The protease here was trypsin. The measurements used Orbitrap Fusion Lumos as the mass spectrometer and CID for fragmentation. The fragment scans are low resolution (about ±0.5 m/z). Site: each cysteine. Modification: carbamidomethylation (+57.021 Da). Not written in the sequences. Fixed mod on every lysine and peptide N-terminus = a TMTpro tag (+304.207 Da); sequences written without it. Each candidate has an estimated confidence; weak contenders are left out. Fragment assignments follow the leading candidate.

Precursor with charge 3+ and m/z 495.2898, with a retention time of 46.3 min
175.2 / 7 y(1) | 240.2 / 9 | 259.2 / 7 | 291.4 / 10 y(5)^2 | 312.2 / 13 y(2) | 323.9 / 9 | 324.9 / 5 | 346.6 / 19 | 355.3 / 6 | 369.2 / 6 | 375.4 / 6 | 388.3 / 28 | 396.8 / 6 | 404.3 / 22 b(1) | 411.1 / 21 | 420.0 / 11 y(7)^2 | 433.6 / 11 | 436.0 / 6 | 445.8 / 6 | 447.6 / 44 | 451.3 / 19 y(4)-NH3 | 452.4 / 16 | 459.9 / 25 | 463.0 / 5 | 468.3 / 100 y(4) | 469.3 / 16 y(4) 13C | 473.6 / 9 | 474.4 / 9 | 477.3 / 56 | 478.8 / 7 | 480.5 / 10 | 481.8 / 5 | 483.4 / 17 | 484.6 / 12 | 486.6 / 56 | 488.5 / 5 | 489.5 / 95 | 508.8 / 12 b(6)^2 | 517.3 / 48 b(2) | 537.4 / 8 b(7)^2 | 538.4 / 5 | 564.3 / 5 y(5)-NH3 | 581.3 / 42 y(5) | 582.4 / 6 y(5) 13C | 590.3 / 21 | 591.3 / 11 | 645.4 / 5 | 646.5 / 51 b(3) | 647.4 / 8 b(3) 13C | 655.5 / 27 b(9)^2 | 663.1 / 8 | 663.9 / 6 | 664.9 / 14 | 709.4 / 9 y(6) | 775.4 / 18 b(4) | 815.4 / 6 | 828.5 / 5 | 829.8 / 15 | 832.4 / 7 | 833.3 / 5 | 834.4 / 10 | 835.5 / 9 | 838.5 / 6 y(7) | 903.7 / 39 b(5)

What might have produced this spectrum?
VLEEQIGVHR
Certainty: confident, 99%

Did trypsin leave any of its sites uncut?
No missed cleavages.

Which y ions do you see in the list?
y1, y2, y4, y5, y6 and y7.